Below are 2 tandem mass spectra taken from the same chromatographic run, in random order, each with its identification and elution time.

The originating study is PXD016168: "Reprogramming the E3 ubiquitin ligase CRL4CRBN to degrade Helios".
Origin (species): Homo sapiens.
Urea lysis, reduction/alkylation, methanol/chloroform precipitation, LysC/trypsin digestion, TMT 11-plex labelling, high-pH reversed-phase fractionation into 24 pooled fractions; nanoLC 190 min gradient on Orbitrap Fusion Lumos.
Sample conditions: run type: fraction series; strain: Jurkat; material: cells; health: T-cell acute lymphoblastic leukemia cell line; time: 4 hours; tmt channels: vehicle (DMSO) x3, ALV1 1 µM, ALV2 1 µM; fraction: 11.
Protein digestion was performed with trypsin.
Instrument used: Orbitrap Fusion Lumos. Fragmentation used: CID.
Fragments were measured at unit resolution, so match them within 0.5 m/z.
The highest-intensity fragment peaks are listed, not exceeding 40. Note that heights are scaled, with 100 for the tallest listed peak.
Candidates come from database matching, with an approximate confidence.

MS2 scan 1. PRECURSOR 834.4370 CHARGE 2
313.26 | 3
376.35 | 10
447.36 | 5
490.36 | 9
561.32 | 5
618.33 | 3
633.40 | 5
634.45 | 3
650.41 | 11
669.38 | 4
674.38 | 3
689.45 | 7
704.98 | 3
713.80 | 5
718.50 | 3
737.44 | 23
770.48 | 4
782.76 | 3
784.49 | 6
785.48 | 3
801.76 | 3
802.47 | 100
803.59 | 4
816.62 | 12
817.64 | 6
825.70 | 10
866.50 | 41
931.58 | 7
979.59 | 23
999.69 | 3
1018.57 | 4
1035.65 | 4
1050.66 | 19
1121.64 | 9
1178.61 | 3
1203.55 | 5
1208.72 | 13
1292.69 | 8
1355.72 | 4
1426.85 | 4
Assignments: 376.35: y(1), 490.36: y(2), 650.41: y(3), 737.44: y(4), 866.50: y(5), 979.59: y(6), 1050.66: y(7), 1121.64: y(8), 561.32: y(8)²⁺, 1208.72: y(9), 1355.72: y(10), 1426.85: y(11), 313.26: b(3), 618.33: b(6), 689.45: b(7), 802.47: b(8), 931.58: b(9), 1018.57: b(10), 1178.61: b(11), 1292.69: b(12), 633.40: y(3)-NH3, 669.38: y(10)-H2O²⁺, 704.98: y(11)-H2O²⁺, 784.49: b(8)-H2O, 825.70: precursor-H2O²⁺, 803.59: b(8) 13C
Candidate sequences:
#1 LQAFSAAIESC(cam)NK(tmt) | firm
RT (min): 64.3

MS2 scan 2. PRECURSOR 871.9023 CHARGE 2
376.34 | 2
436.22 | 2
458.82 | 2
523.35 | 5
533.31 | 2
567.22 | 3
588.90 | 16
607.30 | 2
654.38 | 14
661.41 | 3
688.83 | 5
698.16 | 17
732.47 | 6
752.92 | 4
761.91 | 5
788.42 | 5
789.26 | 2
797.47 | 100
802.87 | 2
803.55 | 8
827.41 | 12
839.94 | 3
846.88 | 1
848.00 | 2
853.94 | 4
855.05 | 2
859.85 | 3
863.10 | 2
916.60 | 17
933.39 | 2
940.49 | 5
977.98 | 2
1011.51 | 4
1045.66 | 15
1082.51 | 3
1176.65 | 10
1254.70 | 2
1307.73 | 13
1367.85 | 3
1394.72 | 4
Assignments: 567.22: y(5), 698.16: y(6), 827.41: y(7), 940.49: y(8), 1011.51: y(9), 1082.51: y(10), 661.41: b(5), 732.47: b(6), 803.55: b(7), 916.60: b(8), 1045.66: b(9), 1176.65: b(10), 1307.73: b(11), 1394.72: b(12)
Candidate sequences:
#1 (tmt)-DTSGAAALEMMSQAM | firm
RT (min): 185.9